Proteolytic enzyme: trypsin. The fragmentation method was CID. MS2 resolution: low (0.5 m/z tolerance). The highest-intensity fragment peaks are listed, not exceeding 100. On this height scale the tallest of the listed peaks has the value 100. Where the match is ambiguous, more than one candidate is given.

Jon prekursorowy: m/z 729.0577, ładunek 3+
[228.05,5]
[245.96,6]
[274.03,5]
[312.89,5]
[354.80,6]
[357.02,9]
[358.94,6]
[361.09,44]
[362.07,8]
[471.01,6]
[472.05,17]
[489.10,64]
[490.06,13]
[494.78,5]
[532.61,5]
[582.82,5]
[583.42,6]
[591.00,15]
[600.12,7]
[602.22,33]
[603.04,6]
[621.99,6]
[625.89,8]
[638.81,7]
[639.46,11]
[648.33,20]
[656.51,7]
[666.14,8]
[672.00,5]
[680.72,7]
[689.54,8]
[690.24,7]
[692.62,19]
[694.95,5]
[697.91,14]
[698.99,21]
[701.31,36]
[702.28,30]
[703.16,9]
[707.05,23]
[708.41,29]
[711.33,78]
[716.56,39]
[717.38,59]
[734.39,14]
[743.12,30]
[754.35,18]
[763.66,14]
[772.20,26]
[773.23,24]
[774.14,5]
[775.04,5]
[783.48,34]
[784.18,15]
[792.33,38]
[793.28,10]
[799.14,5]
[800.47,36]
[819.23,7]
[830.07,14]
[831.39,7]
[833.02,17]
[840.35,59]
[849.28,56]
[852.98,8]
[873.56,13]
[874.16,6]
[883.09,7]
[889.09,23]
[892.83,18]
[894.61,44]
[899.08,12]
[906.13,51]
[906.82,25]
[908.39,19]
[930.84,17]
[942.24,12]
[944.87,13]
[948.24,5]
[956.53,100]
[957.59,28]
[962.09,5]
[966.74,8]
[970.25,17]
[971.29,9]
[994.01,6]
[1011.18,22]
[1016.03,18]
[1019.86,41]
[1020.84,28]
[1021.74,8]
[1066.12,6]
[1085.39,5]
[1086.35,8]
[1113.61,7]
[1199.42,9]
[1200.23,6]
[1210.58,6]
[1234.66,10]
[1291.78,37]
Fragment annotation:
361.09 y(3)
489.10 y(4)
602.22 y(5)
701.31 y(6)
772.20 y(7)
800.47 y(15) 2+
906.13 y(17) 2+
956.53 y(18) 2+
274.03 b(2)
472.05 b(4)
942.24 b(8)
1199.42 b(11)
600.12 b(11) 2+
743.12 b(14) 2+
792.33 b(15) 2+
849.28 b(16) 2+
970.25 b(18) 2+
1019.86 b(19) 2+
228.05 y(2)-H2O
754.35 y(7)-H2O
357.02 b(3)-H2O
783.48 b(15)-H2O 2+
362.07 y(3) isotope
490.06 y(4) isotope
603.04 y(5) isotope
1200.23 b(11) isotope
Candidate peptides:
1. (cam)-DTTPDELLSAVLTAVLQDVK (70%)
2. other (30%)
Neutral mass: 2184.151 Da